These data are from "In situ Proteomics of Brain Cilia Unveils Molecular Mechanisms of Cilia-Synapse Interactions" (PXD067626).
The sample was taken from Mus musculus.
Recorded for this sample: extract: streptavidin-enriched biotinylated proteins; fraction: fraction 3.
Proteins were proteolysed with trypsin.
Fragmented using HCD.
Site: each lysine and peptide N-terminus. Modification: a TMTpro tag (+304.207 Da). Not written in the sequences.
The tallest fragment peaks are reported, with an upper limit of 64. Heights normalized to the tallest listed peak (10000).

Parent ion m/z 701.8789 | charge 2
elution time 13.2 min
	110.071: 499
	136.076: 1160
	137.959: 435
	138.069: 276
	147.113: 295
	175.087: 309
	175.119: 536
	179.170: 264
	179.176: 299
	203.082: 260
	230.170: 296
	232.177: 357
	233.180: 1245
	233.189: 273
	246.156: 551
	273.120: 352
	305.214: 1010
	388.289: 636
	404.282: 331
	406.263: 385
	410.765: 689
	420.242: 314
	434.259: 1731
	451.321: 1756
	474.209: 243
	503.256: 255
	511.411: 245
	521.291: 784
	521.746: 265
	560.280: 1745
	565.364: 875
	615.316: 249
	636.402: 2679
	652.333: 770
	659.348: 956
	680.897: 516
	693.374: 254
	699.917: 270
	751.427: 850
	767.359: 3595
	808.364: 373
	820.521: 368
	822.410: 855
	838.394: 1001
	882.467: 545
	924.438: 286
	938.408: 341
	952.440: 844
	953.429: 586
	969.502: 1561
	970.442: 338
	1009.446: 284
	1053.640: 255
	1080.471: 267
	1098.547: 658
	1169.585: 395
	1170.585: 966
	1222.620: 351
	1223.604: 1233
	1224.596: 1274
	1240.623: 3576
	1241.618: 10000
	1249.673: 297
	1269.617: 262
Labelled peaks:
mz,ion
451.321,y1
565.364,y2
636.402,y3
751.427,y4
882.467,y5
969.502,y6
434.259,b1
521.291,b2
652.333,b3
767.359,b4
838.394,b5
952.440,b6
406.263,a1
924.438,a6
693.374,precursor-NH3^2
305.214,tag ion
Best candidate: ESMDANK (99%)
PTMs: only the fixed ones; Formula: C46[13C]14H101N11[15N]4O20S; Mass error: +1.0 ppm; Cleavages seen: 6 of 6; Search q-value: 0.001; Species: Mus musculus; Neutral mass: 1401.743 Da; Residues the ladder does not order: none